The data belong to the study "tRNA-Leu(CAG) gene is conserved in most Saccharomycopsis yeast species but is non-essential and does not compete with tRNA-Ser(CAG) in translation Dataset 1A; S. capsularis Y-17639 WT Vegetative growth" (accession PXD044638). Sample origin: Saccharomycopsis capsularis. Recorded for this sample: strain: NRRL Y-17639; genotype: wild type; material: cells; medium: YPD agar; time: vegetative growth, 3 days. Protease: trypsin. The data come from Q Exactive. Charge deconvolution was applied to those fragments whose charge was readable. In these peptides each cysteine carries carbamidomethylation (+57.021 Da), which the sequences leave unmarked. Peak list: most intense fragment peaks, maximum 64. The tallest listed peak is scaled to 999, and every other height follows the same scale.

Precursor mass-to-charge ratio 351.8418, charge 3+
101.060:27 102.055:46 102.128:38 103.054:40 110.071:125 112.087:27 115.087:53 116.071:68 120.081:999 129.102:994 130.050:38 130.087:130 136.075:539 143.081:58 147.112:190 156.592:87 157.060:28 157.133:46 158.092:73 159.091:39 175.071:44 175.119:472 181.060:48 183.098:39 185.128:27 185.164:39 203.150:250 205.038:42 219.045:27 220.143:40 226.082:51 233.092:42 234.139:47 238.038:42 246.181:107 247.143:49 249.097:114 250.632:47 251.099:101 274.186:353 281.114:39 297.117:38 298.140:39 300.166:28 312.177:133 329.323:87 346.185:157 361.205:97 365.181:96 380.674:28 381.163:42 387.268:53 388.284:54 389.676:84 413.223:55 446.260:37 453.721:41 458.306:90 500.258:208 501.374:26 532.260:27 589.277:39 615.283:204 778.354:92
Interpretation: FKYDSTHR (prob. 99%)
Elemental formula: C47H68N14O14
Calculated monoisotopic mass: 1052.5039 Da
Cleavages seen: 7 of 7
Protein match: Glyceraldehyde-3-phosphate dehydrogenase (DASC09_001690, A0AAV5QDP2)
Residues: 45-52
Measured neutral mass: 1052.504 Da
Fragment matches: {"y1 +R": 175.119, "y2 +H": 312.177, "y2(2+)": 156.592, "y3 +T": 413.223, "y4 +S": 500.258, "y4(2+)": 250.632, "y5 +D": 615.283, "y6(2+) +Y": 389.676, "y7(2+) +K": 453.721, "y1-NH3": 158.092, "y6-H2O(2+)": 380.674, "y6-NH3(2+)": 381.163, "imm. H": 110.071, "imm. R-NH3": 112.087, "imm. F": 120.081, "imm. Y": 136.075}